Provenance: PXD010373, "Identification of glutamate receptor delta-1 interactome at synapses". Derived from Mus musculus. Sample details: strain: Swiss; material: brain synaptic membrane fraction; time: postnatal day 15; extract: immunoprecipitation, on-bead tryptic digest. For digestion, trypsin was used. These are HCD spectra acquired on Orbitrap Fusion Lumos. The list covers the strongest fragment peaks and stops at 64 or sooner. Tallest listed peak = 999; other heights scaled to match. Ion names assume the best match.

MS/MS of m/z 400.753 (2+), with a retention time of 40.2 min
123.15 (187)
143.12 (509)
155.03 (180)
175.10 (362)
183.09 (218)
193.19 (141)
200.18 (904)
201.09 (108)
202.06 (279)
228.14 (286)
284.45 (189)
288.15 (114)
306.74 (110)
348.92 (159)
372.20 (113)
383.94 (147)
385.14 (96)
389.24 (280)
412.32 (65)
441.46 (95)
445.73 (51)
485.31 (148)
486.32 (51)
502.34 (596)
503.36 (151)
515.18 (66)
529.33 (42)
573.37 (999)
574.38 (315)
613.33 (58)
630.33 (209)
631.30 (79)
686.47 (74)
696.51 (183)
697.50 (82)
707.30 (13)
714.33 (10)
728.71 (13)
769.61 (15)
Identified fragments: {"y4": 502.34, "y6": 686.47, "b2": 228.14}
Possible peptides:
#1 NLAITLR (90%)
Mods: none | Formula: C35H65N11O10 | Theoretical neutral mass: 799.4916 Da | Bonds covered: 3 of 6 | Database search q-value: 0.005 | Stretches of unproven order: I4-R7